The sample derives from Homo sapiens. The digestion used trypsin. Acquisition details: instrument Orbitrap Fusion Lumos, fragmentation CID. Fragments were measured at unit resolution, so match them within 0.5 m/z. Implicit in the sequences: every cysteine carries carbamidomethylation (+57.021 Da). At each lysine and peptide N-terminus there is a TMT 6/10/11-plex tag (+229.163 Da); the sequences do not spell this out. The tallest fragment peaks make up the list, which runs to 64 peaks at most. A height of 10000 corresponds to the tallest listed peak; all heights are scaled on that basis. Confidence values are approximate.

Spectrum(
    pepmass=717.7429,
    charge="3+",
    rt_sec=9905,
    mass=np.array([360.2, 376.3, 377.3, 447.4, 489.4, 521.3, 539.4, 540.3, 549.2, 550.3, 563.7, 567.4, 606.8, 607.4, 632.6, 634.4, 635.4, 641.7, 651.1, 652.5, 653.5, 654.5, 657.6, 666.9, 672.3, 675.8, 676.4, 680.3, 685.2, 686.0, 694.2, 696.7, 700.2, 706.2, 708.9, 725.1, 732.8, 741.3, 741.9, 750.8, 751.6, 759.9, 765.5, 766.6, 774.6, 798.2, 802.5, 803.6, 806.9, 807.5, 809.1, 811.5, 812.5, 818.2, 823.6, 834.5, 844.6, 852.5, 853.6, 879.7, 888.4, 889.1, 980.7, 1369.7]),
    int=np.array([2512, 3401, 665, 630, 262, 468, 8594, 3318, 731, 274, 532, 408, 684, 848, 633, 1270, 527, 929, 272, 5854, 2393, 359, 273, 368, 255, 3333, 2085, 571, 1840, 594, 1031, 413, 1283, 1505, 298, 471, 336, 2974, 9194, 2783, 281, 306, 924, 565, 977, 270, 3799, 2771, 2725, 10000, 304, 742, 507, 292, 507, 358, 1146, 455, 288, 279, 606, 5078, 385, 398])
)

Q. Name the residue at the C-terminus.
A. K, that is, lysine.

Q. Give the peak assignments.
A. {"376.3": "y1", "377.3": "y1 isotope", "539.4": "y2", "540.3": "y2 isotope", "606.8": "b9++", "634.4": "b3", "652.5": "y3", "653.5": "y3 isotope", "675.8": "y10++", "694.2": "b11++", "741.3": "b12-H2O++", "765.5": "y4", "766.6": "y4 isotope", "802.5": "b5", "806.9": "b13++", "834.5": "y5-H2O", "852.5": "y5", "853.6": "y5 isotope", "1369.7": "b11-NH3"}

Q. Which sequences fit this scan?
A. YQLPAPPESSSILYK
Confidence: 99%

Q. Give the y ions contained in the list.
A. y1, y2, y3, y4, y5 and y10.

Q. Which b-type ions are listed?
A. b3, b5, b9, b11 and b13.

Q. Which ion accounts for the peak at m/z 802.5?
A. The m/z 802.5 peak is b5, meaning the first 5 residues (YQLPA), charge 1+.